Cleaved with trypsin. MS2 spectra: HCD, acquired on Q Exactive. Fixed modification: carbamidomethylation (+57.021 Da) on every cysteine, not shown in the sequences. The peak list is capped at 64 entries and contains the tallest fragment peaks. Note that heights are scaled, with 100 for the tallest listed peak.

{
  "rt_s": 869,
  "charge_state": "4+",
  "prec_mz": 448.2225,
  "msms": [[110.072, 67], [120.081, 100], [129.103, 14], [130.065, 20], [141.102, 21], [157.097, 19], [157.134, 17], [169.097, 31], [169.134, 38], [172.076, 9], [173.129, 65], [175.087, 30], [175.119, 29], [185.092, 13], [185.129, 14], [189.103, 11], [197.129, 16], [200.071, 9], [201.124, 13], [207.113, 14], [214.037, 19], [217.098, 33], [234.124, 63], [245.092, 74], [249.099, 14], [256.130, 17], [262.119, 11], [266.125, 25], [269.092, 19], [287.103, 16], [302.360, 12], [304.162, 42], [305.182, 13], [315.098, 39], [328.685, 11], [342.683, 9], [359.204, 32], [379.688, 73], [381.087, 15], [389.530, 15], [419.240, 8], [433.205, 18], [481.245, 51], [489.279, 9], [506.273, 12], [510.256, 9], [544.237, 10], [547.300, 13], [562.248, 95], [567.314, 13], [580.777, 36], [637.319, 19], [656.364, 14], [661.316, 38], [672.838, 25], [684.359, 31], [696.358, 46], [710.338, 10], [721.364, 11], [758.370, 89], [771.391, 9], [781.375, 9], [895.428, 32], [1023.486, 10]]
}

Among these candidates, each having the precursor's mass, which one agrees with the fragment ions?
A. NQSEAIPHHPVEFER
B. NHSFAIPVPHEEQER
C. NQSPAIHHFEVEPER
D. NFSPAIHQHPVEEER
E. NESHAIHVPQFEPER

It's D: NFSPAIHQHPVEEER.

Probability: 99%
Assigned peaks:
* 175.119 = y1
* 304.162 = y2
* 433.205 = y3
* 562.248 = y4
* 661.316 = y5
* 758.370 = y6
* 379.688 = y6++
* 1023.486 = y8
* 580.777 = y9++
* 637.319 = y10++
* 672.838 = y11++
* 721.364 = y12++
* 481.245 = y12+++
* 510.256 = y13+++
* 262.119 = b2
* 544.237 = y4-H2O
* 245.092 = b2-NH3
* 234.124 = a2
* 141.102 = int. PA-CO
* 157.097 = int. SP-CO
* 157.134 = int. AI-CO
* 169.097 = int. PA
* 169.134 = int. PV-CO
* 185.092 = int. SP
* 185.129 = int. AI
* 197.129 = int. PV
* 256.130 = int. SPA
* 266.125 = int. HQ
* 419.240 = int. PAIH
* 547.300 = int. PAIHQ
* 684.359 = int. PAIHQH
* 110.072 = immonium H
* 120.081 = immonium F